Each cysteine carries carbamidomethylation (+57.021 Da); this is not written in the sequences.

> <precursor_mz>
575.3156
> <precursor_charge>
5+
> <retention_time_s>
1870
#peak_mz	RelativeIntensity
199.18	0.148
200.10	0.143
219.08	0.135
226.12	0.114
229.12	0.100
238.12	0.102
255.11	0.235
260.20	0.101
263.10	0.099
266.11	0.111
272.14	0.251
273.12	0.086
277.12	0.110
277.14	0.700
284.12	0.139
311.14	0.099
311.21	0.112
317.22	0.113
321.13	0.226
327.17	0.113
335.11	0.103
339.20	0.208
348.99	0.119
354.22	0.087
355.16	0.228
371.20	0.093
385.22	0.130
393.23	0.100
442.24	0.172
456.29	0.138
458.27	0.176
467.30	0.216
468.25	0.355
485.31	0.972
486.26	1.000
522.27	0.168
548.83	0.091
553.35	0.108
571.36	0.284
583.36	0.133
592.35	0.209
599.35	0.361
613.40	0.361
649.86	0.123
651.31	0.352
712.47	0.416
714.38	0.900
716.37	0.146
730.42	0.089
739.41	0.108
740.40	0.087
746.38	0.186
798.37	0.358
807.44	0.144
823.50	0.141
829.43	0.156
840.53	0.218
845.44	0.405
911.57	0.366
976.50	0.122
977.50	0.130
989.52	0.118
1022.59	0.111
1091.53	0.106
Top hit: DRLTIN(+0.98)MVDRVLFDSGQAQVKPAGLK (prob. 0.90)
Elemental formula: C125H210N36O39S
Theoretical neutral mass: 2871.5277 Da
Intensity explained: 59%
Bond coverage: 15 of 25
From protein: OmpA-like domain-containing protein (NITMOv2_2507, A0A0K2GD97)
Measured neutral mass: 2871.542 Da
Assigned peaks:
mz,ion
486.26,b4
485.31,y5
714.38,b6
712.47,y7
845.44,b14^2+
911.57,y9
599.35,b5
613.40,y6
468.25,b4-H2O
571.36,a5
272.14,b2
255.11,b2-NH3
840.53,y8
592.35,y12^2+
339.20,internal-PAGL
458.27,a4
200.10,internal-QA
456.29,y9^2+
385.22,b3
649.86,y13^2+
226.12,internal-PAG
317.22,y3
260.20,y2
229.12,internal-IN(+0.98)
263.10,internal-FD
371.20,internal-VDR
548.83,y11^2+
354.22,internal-KPAG
273.12,internal-SGQ

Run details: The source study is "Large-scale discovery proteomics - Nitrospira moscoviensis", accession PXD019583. Derived from Nitrospira moscoviensis. Sample details: strain: M-1; genome: NZ_CP011801.1; material: cells; medium: NOB mineral salts medium with nitrite; setting: membrane bioreactor, steady state; extract: membrane protein fraction (DDM solubilised). The enzyme used for digestion was trypsin. The mass spectrometer was Q Exactive.